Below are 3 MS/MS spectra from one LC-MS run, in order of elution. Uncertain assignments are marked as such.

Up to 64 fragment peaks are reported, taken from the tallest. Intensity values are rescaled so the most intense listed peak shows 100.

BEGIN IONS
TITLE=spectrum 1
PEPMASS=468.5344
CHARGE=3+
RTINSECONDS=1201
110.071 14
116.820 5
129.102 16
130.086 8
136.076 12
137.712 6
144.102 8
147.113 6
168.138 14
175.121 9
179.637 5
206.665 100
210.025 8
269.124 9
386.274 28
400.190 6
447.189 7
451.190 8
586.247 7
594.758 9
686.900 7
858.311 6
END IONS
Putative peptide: no confident match

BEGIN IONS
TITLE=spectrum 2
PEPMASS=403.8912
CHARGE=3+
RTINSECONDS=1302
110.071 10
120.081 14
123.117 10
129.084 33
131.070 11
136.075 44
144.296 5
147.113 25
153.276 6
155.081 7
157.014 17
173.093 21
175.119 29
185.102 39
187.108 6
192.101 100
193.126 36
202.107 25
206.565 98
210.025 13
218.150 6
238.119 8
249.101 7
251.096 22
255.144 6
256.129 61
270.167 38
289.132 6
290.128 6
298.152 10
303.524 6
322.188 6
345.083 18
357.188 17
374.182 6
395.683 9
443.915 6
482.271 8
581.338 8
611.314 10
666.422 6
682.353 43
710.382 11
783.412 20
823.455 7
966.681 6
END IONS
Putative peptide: no confident match

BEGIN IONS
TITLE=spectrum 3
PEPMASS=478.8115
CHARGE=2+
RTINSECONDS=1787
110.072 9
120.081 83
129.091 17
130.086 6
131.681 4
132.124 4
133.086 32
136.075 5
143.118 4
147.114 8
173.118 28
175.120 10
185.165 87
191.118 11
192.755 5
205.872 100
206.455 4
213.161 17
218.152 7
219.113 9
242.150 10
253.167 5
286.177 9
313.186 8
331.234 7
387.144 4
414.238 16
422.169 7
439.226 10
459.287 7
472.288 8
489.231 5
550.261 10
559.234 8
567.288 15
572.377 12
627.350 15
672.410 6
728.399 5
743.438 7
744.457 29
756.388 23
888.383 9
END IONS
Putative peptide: IVTAIQIAK
Conf.: fairly confident, 95%
Theoretical neutral mass: 955.6066 Da
Precursor mass error: +1.9 ppm
Intensity explained: 31%
Order not shown by the fragments: I1-V2, T3-A4
Labelled peaks:
m/z 147.114: y1
m/z 218.152: y2
m/z 331.234: y3
m/z 459.287: y4
m/z 572.377: y5
m/z 744.457: y7
m/z 213.161: b2
m/z 130.086: y1-NH3
m/z 185.165: a2
m/z 286.177: internal TAI
m/z 313.186: internal AIQ
m/z 414.238: internal TAIQ

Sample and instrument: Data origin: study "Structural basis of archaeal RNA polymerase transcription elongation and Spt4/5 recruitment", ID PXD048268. Sample: Pyrococcus furiosus. Proteolysis: trypsin. Measured on Q Exactive HF.